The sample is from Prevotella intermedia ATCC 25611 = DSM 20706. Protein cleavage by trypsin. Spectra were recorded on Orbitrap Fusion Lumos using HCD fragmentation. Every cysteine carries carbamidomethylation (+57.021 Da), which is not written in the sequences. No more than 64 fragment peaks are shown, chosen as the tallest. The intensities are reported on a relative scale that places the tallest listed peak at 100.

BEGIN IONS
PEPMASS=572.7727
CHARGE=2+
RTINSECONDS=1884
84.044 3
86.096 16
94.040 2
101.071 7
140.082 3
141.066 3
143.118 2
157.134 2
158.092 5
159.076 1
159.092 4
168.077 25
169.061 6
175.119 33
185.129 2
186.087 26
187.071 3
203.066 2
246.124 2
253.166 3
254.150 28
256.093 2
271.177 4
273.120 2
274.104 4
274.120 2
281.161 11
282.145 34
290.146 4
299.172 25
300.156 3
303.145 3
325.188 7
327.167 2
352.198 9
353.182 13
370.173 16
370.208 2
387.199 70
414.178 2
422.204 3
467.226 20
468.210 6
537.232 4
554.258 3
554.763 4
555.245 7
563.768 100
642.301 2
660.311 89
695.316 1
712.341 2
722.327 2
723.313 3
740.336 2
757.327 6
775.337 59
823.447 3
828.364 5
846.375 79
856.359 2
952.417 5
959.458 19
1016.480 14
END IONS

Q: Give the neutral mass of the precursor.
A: Neutral mass: 1143.531 Da; formula: (m/z − 1.00728) × 2.

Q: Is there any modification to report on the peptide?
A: Nope.

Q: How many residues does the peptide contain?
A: It contains 10 residues.

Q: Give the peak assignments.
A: 175.119 = y_1 | 290.146 = y_2 | 387.199 = y_3 | 660.311 = y_5 | 775.337 = y_6 | 846.375 = y_7 | 959.458 = y_8 | 1016.480 = y_9 | 186.087 = b_2 | 299.172 = b_3 | 370.208 = b_4 | 273.120 = y_2-NH3 | 370.173 = y_3-NH3 | 642.301 = y_5-H2O | 757.327 = y_6-H2O | 828.364 = y_7-H2O | 168.077 = b_2-H2O | 169.061 = b_2-NH3 | 281.161 = b_3-H2O | 282.145 = b_3-NH3 | 352.198 = b_4-H2O | 353.182 = b_4-NH3 | 467.226 = b_5-H2O | 468.210 = b_5-NH3 | 554.258 = b_6-H2O | 555.245 = b_6-NH3 | 740.336 = b_7-H2O | 952.417 = b_9-H2O | 101.071 = a_1 | 158.092 = a_2 | 271.177 = a_3 | 563.768 = parent-H2O²⁺ | 157.134 = IA-CO internal | 159.076 = AD-CO internal | 185.129 = IA internal | 187.071 = AD internal | 203.066 = DS internal | 246.124 = SW-CO internal | 256.093 = ADS-H2O internal | 274.104 = ADS internal | 274.120 = SW internal | 300.156 = IAD internal | 84.044 = imm Q-NH3 | 86.096 = imm L/I | 159.092 = imm W

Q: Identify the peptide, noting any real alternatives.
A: QGIADSWPDR
Match probability: 99%
Other possibilities: none close

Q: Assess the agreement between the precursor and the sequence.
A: The error is 0.0 ppm, given a calculated m/z of 572.7727.